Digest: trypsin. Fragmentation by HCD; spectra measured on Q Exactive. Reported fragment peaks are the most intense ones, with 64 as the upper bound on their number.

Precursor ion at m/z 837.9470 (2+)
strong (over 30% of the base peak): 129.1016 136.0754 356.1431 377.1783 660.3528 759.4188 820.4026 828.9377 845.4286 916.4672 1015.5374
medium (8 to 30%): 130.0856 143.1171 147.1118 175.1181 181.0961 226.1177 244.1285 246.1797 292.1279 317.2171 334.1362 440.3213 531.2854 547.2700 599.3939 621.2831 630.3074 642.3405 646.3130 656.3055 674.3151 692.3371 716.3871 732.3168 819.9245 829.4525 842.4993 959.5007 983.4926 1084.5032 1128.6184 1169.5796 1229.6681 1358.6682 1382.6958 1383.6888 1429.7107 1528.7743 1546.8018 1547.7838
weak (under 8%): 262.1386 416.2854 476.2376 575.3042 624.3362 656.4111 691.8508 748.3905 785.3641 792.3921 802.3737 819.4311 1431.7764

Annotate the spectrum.
- y1, 147.11
- y2, 246.18
- y3, 317.22
- y4, 416.29
- y7, 716.39
- y8, 845.43
- y9, 916.47
- y10, 1015.54
- y11, 1128.62
- y12, 1229.67
- y14, 1431.78
- y15, 1546.80
- b2, 244.13
- b5, 547.27
- b6, 660.35
- b7, 759.42
- b9, 959.50
- b12++, 630.31
- b13, 1358.67
- b14, 1429.71
- b15, 1528.77
- y1-H2O, 129.10
- y1-NH3, 130.09
- b2-H2O, 226.12
- b6-H2O, 642.34
- precursor-H2O++, 828.94

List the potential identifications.
- KDTTTIVAEGNEVAVK - confident, 99%

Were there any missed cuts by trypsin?
The sequence shows 1: after K1.

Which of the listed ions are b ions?
b2, b5, b6, b7, b9, b12, b13, b14 and b15.

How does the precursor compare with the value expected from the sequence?
Calculated m/z 837.9491 implies an error of -2.5 ppm.